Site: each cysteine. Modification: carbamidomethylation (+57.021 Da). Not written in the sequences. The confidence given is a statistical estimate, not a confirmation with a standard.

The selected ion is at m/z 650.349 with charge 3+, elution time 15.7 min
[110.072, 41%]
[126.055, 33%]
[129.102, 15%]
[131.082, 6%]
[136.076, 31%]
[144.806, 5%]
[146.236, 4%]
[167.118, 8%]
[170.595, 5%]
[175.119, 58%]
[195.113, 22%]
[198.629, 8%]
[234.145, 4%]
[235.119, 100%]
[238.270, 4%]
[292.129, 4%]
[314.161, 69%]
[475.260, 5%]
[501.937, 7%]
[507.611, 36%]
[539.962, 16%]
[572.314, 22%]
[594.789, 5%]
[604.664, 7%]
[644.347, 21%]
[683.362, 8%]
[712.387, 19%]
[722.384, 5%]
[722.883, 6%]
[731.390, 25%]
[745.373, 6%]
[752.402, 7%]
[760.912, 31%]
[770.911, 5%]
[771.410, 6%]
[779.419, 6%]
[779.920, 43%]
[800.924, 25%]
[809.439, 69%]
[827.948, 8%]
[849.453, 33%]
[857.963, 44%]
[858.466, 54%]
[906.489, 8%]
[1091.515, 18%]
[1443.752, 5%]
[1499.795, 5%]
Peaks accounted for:
235.119	b2
314.161	b3-18
809.439	y13^2
175.119	y1
858.466	y14^2 M+1
857.963	y14^2
110.072	imm H
849.453	y14-17^2
760.912	y12^2
572.314	y14^3
195.113	int(PP)
644.347	prec-18^3
712.387	y11^2
539.962	y13^3
906.489	y15^2
167.118	int(PP-28)
604.664	y15^3
Sequence: HPPPPPFQNQQRPPRR
Estimated probability: 90%
Modified residues: none
Formula: C87H133N31O21
Calculated mass: 1948.0292 Da
Bond coverage: 6 of 15
Protein: Proline-rich protein 4 (PRR4, Q16378)
Taxon: Homo sapiens

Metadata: The sample under study is from Homo sapiens. Sample conditions: material: sputum. The proteins were cleaved with trypsin. Mass spectrometer used: Q Exactive HF.